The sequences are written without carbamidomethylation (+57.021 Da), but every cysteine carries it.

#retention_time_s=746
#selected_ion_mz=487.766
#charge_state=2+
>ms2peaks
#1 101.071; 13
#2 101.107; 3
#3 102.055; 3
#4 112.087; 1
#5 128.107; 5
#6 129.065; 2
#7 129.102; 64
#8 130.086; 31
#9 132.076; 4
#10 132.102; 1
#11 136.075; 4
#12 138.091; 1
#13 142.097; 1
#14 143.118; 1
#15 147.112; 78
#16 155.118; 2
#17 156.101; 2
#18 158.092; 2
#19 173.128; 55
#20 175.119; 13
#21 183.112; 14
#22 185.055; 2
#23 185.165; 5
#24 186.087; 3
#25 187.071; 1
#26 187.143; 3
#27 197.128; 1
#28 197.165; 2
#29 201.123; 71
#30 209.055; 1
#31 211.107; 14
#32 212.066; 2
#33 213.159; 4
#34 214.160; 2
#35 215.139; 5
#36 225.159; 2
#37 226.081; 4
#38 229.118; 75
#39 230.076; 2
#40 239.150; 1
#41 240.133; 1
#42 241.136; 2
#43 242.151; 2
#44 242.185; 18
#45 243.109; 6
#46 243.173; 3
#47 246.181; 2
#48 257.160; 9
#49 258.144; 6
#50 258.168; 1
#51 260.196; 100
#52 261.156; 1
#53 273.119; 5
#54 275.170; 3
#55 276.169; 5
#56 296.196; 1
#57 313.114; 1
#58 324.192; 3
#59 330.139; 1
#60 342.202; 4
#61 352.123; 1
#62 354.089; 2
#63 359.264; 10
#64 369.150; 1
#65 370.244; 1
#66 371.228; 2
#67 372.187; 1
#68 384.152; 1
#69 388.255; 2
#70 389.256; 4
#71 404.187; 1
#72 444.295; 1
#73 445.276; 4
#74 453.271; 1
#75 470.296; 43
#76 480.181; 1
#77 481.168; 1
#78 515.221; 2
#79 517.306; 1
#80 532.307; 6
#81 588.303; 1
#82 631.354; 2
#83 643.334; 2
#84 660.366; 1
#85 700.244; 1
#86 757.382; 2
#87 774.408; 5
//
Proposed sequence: TVNQSGQLK (prob. 99%)
Modifications: none
Molecular formula: C40H71N13O15
Monoisotopic mass: 973.5193 Da
Explained intensity: 64%
Bond coverage: 7 of 8
From protein: Nucleoprotein TPR (Mgtor, A1Z8P9)
Protein positions: 1025-1033
Order not shown by the fragments: T1-V2
Fragment assignments:
147.112 → y1
260.196 → y2
388.255 → y3
445.276 → y4
532.307 → y5
660.366 → y6
774.408 → y7
201.123 → b2
129.102 → y1-H2O
130.086 → y1-NH3
242.185 → y2-H2O
370.244 → y3-H2O
371.228 → y3-NH3
258.144 → y5-NH3 2+
643.334 → y6-NH3
757.382 → y7-NH3
183.112 → b2-H2O
173.128 → a2
158.092 → int GQ-CO
186.087 → int GQ
242.151 → int QL
243.109 → int NQ
273.119 → int QSG
330.139 → int NQS
101.071 → immonium Q
101.107 → immonium K

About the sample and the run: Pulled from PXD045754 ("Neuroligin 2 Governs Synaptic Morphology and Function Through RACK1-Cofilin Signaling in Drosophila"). The sample is from Drosophila melanogaster. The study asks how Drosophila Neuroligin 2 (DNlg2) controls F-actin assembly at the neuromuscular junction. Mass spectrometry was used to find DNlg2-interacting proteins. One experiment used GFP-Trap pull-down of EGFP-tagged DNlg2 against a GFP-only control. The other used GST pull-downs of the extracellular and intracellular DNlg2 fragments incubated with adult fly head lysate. For digestion, trypsin was used. Fragment spectra were generated by HCD and measured on Q Exactive.